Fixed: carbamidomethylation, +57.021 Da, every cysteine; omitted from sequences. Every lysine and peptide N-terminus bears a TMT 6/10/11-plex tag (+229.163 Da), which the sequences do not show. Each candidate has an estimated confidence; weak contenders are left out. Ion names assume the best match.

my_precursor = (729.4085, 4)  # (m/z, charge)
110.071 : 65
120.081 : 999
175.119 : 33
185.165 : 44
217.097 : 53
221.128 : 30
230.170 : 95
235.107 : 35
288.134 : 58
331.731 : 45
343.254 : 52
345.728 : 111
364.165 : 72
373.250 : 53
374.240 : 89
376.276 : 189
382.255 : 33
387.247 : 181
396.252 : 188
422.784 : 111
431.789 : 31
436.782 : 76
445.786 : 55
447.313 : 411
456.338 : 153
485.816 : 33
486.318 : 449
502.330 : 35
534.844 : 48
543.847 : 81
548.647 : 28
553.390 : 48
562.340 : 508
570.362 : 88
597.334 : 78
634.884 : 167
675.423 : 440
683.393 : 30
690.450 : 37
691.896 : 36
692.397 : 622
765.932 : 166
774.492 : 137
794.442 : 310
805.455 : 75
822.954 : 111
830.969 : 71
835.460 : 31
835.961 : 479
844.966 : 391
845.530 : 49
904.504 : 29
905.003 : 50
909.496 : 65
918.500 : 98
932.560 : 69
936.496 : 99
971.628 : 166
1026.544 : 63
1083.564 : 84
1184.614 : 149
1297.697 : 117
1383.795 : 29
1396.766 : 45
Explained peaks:
120.081: imm F
217.097: int(FS-H2O)
230.170: intact tag
235.107: int(FS)
343.254: b1
376.276: y1
447.313: y2
486.318: b5(2+)
534.844: b6(2+)
562.340: y3
570.362: b7(2+)
634.884: b8(2+)
675.423: y4
683.393: b9-H2O(2+)
692.397: b9(2+)
765.932: b10(2+)
774.492: y5
794.442: b11(2+)
835.961: b12-H2O(2+)
844.966: b12(2+)
845.530: y6
909.496: b13-H2O(2+)
918.500: b13(2+)
932.560: y7
971.628: b5
1026.544: b15-H2O(2+)
1383.795: b9
Proposed peptides: {"IKVGDPAEDFGTFFSAVIDAK": 0.99}
Formula: C127[13C]12H215N26[15N]3O38 | Calculated monoisotopic mass: 2913.6096 Da | Precursor mass error: -1.6 ppm | Share of listed intensity explained: 70% | Protein match: Delta-1-pyrroline-5-carboxylate dehydrogenase, mitochondrial (Aldh4a1, Q8CHT0) | Measured neutral mass: 2913.605 Da
Apparently also in the isolation window: LIPHTVLTFMFLEQLR, 3+, precursor 729.76. Ions: y1 175.119, b2 456.338, b3 553.390, b4 690.450, y6 805.455, y7 936.496, y8 1083.564, y9 1184.614, y10 1297.697, y11 1396.766

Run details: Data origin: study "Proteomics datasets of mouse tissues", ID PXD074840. Material from Mus musculus was analysed. Tissue lysis in RIPA, acetone precipitation, trypsin digestion, TMT11plex labelling, ZIC-HILIC glycopeptide enrichment; Vanquish Neo nanoLC, Orbitrap Exploris 240, DDA stepped HCD. Experimental condition: strain: C57BL/6N; sex: male and female mixed in TMT set. Digested with trypsin. Mass spectrometer: Orbitrap Exploris 240. Fragmentation method: HCD.